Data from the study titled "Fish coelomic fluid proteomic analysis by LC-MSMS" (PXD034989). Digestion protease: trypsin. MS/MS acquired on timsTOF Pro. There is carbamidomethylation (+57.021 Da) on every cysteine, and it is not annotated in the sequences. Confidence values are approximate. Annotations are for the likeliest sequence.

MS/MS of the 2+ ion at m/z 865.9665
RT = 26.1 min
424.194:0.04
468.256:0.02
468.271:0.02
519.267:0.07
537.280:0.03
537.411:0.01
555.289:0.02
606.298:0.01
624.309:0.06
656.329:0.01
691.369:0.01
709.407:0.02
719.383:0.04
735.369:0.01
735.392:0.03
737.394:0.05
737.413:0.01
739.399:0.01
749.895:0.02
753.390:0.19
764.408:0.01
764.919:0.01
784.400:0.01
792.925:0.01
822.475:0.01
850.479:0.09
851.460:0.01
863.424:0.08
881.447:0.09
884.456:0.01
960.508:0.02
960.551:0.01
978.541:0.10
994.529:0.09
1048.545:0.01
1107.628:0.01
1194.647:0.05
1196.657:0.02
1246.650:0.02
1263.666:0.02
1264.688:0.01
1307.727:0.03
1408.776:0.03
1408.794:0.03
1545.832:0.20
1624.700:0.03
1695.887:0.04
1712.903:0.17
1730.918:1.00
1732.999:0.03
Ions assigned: b4 at 424.194; y4 at 468.256; b5-H2O at 519.267; b5 at 537.280; y5 at 555.289; b6-H2O at 606.298; b6 at 624.309; y6 at 656.329; b7-H2O at 719.383; y7-H2O at 735.369; b7 at 737.394; y7 at 753.390; b15-NH3++ at 784.400; b8 at 850.479; y8 at 881.447; b9 at 978.541; y9 at 994.529; y11 at 1194.647; b12-NH3 at 1246.650; b12 at 1263.666; y12 at 1307.727; y13 at 1408.776; y14 at 1545.832; p at 1730.918
Best hit: GQHTLSLIQPTSPHSK (confident, 99%)
Modified residues: none; Molecular formula: C75H123N23O24; Monoisotopic mass: 1729.9111 Da; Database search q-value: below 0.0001; Protein: Alpha-2-macroglobulin-like (LOC115206174, A0A673Y1I8); Location: 454-469; Residues the ladder does not order: G1-Q2, P13-K16